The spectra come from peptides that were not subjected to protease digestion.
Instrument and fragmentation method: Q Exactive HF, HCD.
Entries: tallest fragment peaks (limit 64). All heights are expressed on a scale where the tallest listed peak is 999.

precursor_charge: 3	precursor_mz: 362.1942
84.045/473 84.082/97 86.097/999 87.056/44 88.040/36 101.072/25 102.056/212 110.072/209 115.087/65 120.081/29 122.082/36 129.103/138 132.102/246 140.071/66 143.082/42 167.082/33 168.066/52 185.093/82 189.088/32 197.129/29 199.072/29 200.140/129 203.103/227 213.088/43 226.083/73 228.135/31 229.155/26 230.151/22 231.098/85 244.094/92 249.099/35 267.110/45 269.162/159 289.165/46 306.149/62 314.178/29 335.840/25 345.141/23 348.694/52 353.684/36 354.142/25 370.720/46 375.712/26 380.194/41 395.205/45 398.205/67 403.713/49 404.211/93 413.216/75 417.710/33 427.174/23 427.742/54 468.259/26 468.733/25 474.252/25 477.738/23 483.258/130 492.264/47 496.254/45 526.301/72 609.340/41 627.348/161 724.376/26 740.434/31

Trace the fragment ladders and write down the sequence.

The precursor ion (m/z 362.1942, charge 3+) has a neutral mass of 1083.561 Da.

y ions, from the C-terminus, starting at water plus a proton (19.018):
y1 132.102: +113.084 = L/I
y2 269.162: +137.060 = H
y3 398.205: +129.043 = E
y4 526.301: +128.096 = K
y5 627.348: +101.047 = T
y6 740.434: +113.086 = L/I
Taking the last y ion from MH+ leaves 344.13 = a gap, left open

From the N-terminus, the b series, with one proton (1.007) as its origin:
b2 231.098: +230.091 = perhaps E + T, or M + V (order unknown)
b3 345.141: +114.043 = N

What the steps support is <230.091>NLTKEHL; they leave the rest open. L is written for L/I.

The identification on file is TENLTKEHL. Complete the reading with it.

230.091 Da is TE, whose residues add up to 230.090.
Total: 1083.556 Da calculated, 1083.561 Da from the precursor.

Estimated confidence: 99%
Fragment ions: 132.102 (y1 +L), 269.162 (y2 +H), 398.205 (y3 +E), 526.301 (y4 +K), 627.348 (y5 +T), 314.178 (y5^2), 740.434 (y6 +L), 370.720 (y6^2), 427.742 (y7^2 +N), 492.264 (y8^2 +E), 231.098 (b2 +TE), 345.141 (b3 +N), 380.194 (y3-18), 609.340 (y5-18), 483.258 (y8-18^2), 213.088 (b2-18), 203.103 (a2), 200.140 (internal NL-28), 226.083 (internal EN-18), 228.135 (internal NL), 230.151 (internal TK), 244.094 (internal EN), 249.099 (internal EH-18), 267.110 (internal EH), 395.205 (internal KEH), 496.254 (internal TKEH), 84.045 (imm E-18), 84.082 (imm K-17), 86.097 (imm L/I), 87.056 (imm N), 102.056 (imm E), 110.072 (imm H)